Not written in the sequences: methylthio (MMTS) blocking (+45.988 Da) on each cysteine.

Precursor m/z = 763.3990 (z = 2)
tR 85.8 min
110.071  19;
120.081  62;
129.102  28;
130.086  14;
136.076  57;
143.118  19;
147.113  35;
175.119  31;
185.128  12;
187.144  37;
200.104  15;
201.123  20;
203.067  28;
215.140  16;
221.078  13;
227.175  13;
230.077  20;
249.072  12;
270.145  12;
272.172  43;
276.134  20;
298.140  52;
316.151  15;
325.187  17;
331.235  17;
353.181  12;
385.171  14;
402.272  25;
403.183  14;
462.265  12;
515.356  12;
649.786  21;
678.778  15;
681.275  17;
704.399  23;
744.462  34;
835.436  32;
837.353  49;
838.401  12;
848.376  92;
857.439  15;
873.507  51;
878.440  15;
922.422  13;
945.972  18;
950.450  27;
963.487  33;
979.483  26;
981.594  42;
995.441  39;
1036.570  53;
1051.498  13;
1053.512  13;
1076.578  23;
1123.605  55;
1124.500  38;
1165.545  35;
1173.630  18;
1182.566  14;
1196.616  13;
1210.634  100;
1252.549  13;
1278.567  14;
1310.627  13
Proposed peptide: DSISSYETQIAALK
Match confidence: 90%
Alternative assignments: none in contention
Modified residues: none
Elemental formula: C66H108N16O25
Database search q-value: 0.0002
Species: Rattus norvegicus
Neutral mass: 1524.783 Da
Residues whose order the peaks leave open: D1-S2, T8-Q9, A12-L13
Explained peaks:
m/z 129.102: y1-H2O
m/z 130.086: y1-NH3
m/z 136.076: Imm-Y
m/z 147.113: y1
m/z 203.067: b2
m/z 298.140: b3-H2O
m/z 316.151: b3
m/z 331.235: y3
m/z 385.171: b4-H2O
m/z 402.272: y4
m/z 403.183: b4
m/z 515.356: y5
m/z 744.462: y7
m/z 873.507: y8
m/z 1036.570: y9
m/z 1123.605: y10
m/z 1210.634: y11

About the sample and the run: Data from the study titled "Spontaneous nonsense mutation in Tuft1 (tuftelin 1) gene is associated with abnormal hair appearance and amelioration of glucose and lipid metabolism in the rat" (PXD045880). The material is from Rattus norvegicus. Experimental condition: strain: BXH6 recombinant inbred; material: liver; genotype: wild type. Proteins were proteolysed with trypsin. Setup: Orbitrap Exploris 480, HCD.